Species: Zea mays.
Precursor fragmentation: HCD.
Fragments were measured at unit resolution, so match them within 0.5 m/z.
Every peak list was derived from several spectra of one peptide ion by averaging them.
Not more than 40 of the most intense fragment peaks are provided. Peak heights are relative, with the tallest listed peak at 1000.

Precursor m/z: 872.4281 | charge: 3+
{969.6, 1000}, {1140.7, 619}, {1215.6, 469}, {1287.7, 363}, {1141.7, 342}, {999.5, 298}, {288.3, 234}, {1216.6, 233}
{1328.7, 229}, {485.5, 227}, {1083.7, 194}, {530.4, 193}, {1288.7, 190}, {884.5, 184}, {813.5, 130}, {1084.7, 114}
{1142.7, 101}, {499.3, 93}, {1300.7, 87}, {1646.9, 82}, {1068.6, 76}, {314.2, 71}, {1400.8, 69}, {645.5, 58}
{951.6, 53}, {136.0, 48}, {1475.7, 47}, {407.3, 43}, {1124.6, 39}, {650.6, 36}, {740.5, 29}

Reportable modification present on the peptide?
Nope.

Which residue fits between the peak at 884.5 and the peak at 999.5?
The difference is 115.0, which corresponds to aspartate (D), residue mass 115.0.

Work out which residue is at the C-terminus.
R, that is, arginine.

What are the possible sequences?
1) INRDENAADSELFGNPNDILELR [confident]

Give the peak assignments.
y2	288.3
b7(2+)	407.3
y8(2+)	485.5
b4	499.3
y4	530.4
y6-18	740.5
b7	813.5
b8	884.5
y8-18	951.6
y8	969.6
b9	999.5
b10-18	1068.6
y9	1083.7
y9 M+1	1084.7
y10	1140.7
y10 M+1	1141.7
b11	1215.6
b11 M+1	1216.6
y11	1287.7
y11 M+1	1288.7
a12	1300.7
b12	1328.7
y12	1400.8
b13	1475.7
b15	1646.9

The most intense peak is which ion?
The ion y8 gives the peak at m/z 969.6; it corresponds to the last 8 residues (PNDILELR), charge 1+.

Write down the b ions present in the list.
b4, b7, b8, b9, b11, b12, b13 and b15.